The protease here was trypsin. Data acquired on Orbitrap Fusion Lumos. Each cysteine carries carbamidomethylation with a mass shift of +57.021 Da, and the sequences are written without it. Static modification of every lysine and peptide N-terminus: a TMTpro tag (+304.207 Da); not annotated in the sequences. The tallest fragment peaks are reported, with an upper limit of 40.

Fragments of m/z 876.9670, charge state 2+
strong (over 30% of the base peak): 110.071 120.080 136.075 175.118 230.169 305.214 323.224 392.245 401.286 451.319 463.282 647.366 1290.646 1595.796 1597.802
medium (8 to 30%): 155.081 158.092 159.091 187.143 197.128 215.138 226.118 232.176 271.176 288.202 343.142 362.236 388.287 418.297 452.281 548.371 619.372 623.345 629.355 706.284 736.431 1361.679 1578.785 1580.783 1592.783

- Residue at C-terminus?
  R (arginine).

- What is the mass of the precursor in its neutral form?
  Mass (neutral) 1751.919 Da, computed as (m/z − 1.00728) × 2.

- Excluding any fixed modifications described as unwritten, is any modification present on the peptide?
  None.

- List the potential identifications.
  SAPSPMNFTDLLR - almost certain

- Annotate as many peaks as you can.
  175.118 -> y1 | 288.202 -> y2 | 401.286 -> y3 | 1290.646 -> y11 | 1361.679 -> y12 | 392.245 -> b1 | 463.282 -> b2 | 647.366 -> b4 | 158.092 -> y1-NH3 | 271.176 -> y2-NH3 | 629.355 -> b4-H2O | 619.372 -> a4 | 343.142 -> int PMN | 706.284 -> int PMNFTD | 120.080 -> immonium F | 305.214 -> whole tag

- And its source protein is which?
  Protein SPT2 homolog (Spty2d1, Q68FG3), residues 161 to 173.

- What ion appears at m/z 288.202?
  At m/z 288.202 the ion is y2, which denotes the last 2 residues (LR), charge 1+.